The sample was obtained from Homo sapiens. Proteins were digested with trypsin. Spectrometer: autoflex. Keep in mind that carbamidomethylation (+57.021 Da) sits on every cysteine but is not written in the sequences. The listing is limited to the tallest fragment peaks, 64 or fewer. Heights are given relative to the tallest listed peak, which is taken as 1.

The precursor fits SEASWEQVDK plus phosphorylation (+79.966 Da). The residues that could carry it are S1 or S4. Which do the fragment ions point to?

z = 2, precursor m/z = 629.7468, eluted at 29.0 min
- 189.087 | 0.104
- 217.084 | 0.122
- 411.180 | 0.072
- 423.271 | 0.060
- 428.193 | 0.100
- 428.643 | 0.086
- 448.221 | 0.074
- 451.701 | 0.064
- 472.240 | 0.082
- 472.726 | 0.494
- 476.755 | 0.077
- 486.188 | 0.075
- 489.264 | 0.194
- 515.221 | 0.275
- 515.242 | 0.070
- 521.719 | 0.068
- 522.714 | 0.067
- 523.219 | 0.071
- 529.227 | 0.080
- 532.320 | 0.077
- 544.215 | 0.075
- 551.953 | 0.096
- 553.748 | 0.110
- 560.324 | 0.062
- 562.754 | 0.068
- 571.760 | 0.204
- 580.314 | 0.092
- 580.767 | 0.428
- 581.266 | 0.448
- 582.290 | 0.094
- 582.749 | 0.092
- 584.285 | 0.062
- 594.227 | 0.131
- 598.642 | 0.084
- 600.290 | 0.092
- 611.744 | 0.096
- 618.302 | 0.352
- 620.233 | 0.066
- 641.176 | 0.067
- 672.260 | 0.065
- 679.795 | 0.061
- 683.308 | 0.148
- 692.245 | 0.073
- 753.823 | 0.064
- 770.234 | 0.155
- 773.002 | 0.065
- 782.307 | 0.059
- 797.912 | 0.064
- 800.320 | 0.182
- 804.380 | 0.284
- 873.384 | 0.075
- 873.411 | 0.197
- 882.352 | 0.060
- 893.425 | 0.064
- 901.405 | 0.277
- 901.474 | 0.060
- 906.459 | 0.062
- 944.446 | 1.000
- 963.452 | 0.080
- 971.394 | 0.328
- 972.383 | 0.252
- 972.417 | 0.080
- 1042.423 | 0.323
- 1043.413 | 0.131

The modification resides on S4; written in full, SEAS[+79.9663]WEQVDK. On the basis of b_2+ at 217.084, y_7+ at 971.394 and y_8+ at 1042.423, the site that fits is S4, not S1.

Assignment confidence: 99%
Peak annotations:
| m/z | ion |
|---|---|
| 189.087 | a_2+ |
| 217.084 | b_2+ |
| 472.240 | y_4-NH3+ |
| 472.726 | y_8-H3PO4++ |
| 486.188 | y_7++ |
| 489.264 | y_4+ |
| 521.719 | y_8++ |
| 580.767 | p-H3PO4++ |
| 581.266 | p-H3PO4++ 13C |
| 600.290 | y_5-H2O+ |
| 618.302 | y_5+ |
| 672.260 | b_6-H3PO4+ |
| 770.234 | b_6+ |
| 800.320 | b_7-H3PO4+ |
| 804.380 | y_6+ |
| 873.411 | y_7-H3PO4+ |
| 944.446 | y_8-H3PO4+ |
| 971.394 | y_7+ |
| 1042.423 | y_8+ |